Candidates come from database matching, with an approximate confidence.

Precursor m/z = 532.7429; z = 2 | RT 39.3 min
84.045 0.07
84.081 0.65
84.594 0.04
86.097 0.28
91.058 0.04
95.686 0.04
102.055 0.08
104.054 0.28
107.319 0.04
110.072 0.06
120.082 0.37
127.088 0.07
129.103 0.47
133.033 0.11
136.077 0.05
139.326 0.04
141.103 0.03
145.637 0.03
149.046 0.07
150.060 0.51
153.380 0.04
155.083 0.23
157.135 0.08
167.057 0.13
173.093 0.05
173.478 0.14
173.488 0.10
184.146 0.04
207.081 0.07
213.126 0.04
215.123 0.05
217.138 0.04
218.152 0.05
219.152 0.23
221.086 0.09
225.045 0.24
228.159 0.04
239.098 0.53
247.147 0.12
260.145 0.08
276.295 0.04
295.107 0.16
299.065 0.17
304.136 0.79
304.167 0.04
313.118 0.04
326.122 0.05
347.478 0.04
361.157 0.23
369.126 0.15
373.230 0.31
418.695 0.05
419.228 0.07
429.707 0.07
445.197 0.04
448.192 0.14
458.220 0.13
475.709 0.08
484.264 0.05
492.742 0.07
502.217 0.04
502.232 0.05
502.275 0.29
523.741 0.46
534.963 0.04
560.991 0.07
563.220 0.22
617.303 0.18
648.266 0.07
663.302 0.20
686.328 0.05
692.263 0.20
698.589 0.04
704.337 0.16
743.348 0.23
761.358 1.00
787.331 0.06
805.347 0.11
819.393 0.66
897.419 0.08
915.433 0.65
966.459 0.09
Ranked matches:
1. KMIEDSGPGM (prob. 0.99)
Chemical formula: C43H73N11O16S2 | Theoretical neutral mass: 1063.4678 Da | Mass error: +3.2 ppm | Explained intensity: 58% | Cleavages seen: 8 of 9 | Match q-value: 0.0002 | Taxon: Homo sapiens
Assignments:
ion	m/z
y1	150.060
y2	207.081
y3	304.136
y4	361.157
y5	448.192
y6	563.220
y7	692.263
y8	805.347
b2	260.145
b3	373.230
b4	502.275
b5	617.303
b6	704.337
b7	761.358
b8++	429.707
b9	915.433
b9++	458.220
y8-H2O	787.331
b4-H2O	484.264
b6-H2O	686.328
b7-H2O	743.348
b9-H2O	897.419
precursor-H2O++	523.741
int. GP-CO	127.088
int. GP	155.083
int. IEDS	445.197
imm. E-H2O	84.045
imm. K-NH3	84.081
imm. L/I	86.097
imm. E	102.055
imm. M	104.054

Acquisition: The sample under study is from Homo sapiens. Conditions of this sample: run type: fraction series; strain: SK-N-MC expressing HLA-A*02:01; material: cells; health: Ewing sarcoma; treatment: interferon gamma; dose: 100 IU/mL; time: 24 h; extract: HLA class I peptides (bb7.2 immunoprecipitation); fraction: 2. These peptides were analyzed without prior protease digestion. The instrument in this experiment was Orbitrap Fusion; ions were fragmented by HCD.